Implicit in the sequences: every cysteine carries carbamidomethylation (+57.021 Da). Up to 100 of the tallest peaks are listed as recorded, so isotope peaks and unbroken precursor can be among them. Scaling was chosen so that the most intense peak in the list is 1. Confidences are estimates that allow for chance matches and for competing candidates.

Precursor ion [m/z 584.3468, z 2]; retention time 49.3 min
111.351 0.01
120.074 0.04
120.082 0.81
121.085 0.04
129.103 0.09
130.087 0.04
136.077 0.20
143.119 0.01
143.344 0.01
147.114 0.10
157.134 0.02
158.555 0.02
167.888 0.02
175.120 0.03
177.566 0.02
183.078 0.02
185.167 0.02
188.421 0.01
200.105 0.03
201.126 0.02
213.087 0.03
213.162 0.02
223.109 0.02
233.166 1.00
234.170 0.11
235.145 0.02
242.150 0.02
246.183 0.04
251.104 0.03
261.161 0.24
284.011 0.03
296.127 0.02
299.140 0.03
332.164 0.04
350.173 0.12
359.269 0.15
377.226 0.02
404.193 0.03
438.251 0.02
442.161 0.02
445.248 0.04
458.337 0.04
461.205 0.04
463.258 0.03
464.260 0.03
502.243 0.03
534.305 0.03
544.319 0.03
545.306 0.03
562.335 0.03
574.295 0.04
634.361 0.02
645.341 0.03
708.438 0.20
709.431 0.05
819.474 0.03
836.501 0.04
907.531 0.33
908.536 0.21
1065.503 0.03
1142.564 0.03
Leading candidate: FIAQSYVLVK, high
PTMs: none; Formula: C57H90N12O14; Calculated monoisotopic mass: 1166.6699 Da; Matched intensity: 81%; Protein's organism: Homo sapiens; Neutral mass: 1166.679 Da; Residues whose order the peaks leave open: F1-I2, S5-Y6
Explained peaks: 120.082: immonium F | 121.085: immonium F M+1 | 129.103: y(1)-H2O | 130.087: y(1)-NH3 | 136.077: immonium Y | 147.114: y(1) | 185.167: int VL-CO | 200.105: int AQ | 213.162: int VL | 223.109: int SY-CO | 233.166: a(2) | 234.170: a(2) M+1 | 246.183: y(2) | 251.104: int SY | 261.161: b(2) | 332.164: int SYV-H2O | 350.173: int SYV | 359.269: y(3) | 458.337: y(4) | 463.258: int SYVL | 708.438: y(6) | 819.474: y(7)-NH3 | 836.501: y(7) | 907.531: y(8) | 908.536: y(8) M+1

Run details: Sample species: Homo sapiens. Fragmentation was done with HCD.